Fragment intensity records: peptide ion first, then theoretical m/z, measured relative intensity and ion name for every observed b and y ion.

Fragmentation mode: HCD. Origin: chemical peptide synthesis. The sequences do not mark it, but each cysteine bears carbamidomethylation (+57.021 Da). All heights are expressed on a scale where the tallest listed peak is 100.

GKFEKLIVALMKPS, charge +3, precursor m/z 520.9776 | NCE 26
106.050 4 y1
186.124 38 b2
203.103 57 y2
288.165 10 y5²⁺
323.683 8 y6²⁺
331.198 16 y3
333.192 6 b3
352.211 10 b6²⁺
373.217 23 y7²⁺
408.753 43 b7²⁺
429.760 3 y8²⁺
458.287 41 b8²⁺
462.235 64 b4
493.805 36 b9²⁺
550.347 24 b10²⁺
575.322 62 y5
590.330 9 b5
614.870 8 y11²⁺
615.868 6 b11²⁺
646.359 100 y6
679.915 9 b12²⁺
688.405 65 y12²⁺
703.414 23 b6
745.428 43 y7
816.498 28 b7
858.512 6 y8
915.566 11 b8
971.596 2 y9
986.603 9 b9
1099.687 4 b10
1230.728 4 b11

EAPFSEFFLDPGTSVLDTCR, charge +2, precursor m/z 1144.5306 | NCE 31
175.119 6 y1
201.087 2 b2
335.150 2 y2
436.197 14 y3
445.208 1 b4
532.240 2 b5
551.224 6 y4
661.283 4 b6
664.308 6 y5
763.377 2 y6
808.351 4 b7
850.409 5 y7
951.456 2 y8
955.420 3 b8
1008.478 4 y9
1044.491 2 y18²⁺
1105.531 100 y10
1220.558 20 y11
1333.642 15 y12
1480.710 10 y13
1627.778 7 y14
1843.853 2 y16

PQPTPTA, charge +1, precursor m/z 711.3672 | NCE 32
191.103 3 y2
226.119 59 b2
288.155 100 y3
323.171 3 b3
389.203 8 y4
424.219 24 b4
486.256 62 y5
521.272 1 b5
614.314 3 y6
622.320 1 b6

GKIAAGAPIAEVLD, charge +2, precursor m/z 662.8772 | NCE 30
134.045 2 y1
186.124 12 b2
247.129 82 y2
299.208 5 b3
333.700 2 b8²⁺
346.197 6 y3
370.245 10 b4
390.242 3 b9²⁺
425.761 13 b10²⁺
441.282 15 b5
475.240 2 y4
490.282 40 b11²⁺
498.303 7 b6
539.816 16 b12²⁺
546.277 1 y5
569.341 43 b7
666.393 4 b8
756.414 10 y7
779.477 21 b9
850.515 21 b10
979.557 100 b11
1078.625 68 b12

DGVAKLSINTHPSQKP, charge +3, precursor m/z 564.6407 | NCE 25
116.071 71 y1
244.166 3 y2
272.124 13 b3
343.161 6 b4
556.309 35 y5
568.807 26 b11²⁺
584.340 6 b6
611.333 13 y11²⁺
675.380 10 y12²⁺
710.899 19 y13²⁺
724.878 26 b14²⁺
788.926 100 b15²⁺
999.547 6 b10
1136.606 3 b11

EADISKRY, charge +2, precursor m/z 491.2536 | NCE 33
182.081 13 y1
201.087 5 b2
277.158 3 y4²⁺
316.114 10 b3
333.700 12 y5²⁺
338.182 10 y2
391.214 19 y6²⁺
400.717 21 b7²⁺
426.732 18 y7²⁺
466.277 16 y3
553.309 100 y4
666.393 27 y5
781.420 46 y6
800.426 1 b7
852.457 7 y7